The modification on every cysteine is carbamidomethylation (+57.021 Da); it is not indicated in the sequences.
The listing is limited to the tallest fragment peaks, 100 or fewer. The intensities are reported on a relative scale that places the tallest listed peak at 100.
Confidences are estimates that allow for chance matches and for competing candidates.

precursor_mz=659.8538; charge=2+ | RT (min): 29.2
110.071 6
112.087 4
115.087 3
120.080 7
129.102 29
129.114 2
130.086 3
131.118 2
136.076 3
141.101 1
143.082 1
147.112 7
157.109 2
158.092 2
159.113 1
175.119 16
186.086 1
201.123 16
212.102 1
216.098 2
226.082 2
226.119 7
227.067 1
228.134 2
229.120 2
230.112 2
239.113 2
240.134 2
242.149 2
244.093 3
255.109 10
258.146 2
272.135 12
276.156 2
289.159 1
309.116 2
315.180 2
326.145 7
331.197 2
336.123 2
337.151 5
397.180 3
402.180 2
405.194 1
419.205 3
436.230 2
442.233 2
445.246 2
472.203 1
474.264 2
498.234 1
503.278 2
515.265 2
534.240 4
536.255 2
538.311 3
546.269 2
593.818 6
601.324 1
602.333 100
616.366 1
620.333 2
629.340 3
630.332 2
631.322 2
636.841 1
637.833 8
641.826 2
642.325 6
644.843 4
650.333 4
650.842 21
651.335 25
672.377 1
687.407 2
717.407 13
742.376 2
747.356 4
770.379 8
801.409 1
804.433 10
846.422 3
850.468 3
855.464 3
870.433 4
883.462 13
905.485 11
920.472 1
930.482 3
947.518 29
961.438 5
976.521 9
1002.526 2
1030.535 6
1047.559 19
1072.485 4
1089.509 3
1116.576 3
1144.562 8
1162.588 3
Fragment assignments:
147.112	y1+
276.156	y2+
503.278	y4+
616.366	y5+
687.407	y6+
850.468	y7+
947.518	y8+
474.264	y8++
538.311	y9++
244.093	b2+
129.102	y1-H2O+
130.086	y1-NH3+
258.146	y2-H2O+
226.082	b2-H2O+
227.067	b2-NH3+
216.098	a2+
650.842	precursor-H2O++
651.335	precursor-NH3++
445.246	internal PYAL
136.076	imm. Y
Proposed sequence: ENKPYALNLEK - almost certain, 99%
Elemental formula: C59H95N15O19
Monoisotopic mass: 1317.6929 Da
Intensity explained: 25%
Bond coverage: 8 of 10
Neutral mass: 1317.693 Da
Order not shown by the fragments: E1-N2, N8-L9
Likely interfering peptide: DRAATSPALFNR, 2+, precursor 659.85. Ions: y1+ 175.119, b2+ 272.135, y3+ 436.230, y6+ 717.407, b8+ 770.379, y7+ 804.433, b9+ 883.462, y8+ 905.485, y9+ 976.521, b10+ 1030.535, y10+ 1047.559

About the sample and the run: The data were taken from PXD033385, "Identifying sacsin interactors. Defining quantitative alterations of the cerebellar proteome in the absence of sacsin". Organisms in this study: Homo sapiens and Mus musculus. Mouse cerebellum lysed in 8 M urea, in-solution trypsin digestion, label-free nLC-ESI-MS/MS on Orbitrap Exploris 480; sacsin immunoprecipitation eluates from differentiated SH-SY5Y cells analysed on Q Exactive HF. Sample conditions: strain: C57BL/6; material: cerebellum; genotype: Sacs knockout; extract: whole tissue lysate (8 M urea); method: Orbitrap Exploris 480. The protease here was trypsin. Fragmentation technique: HCD.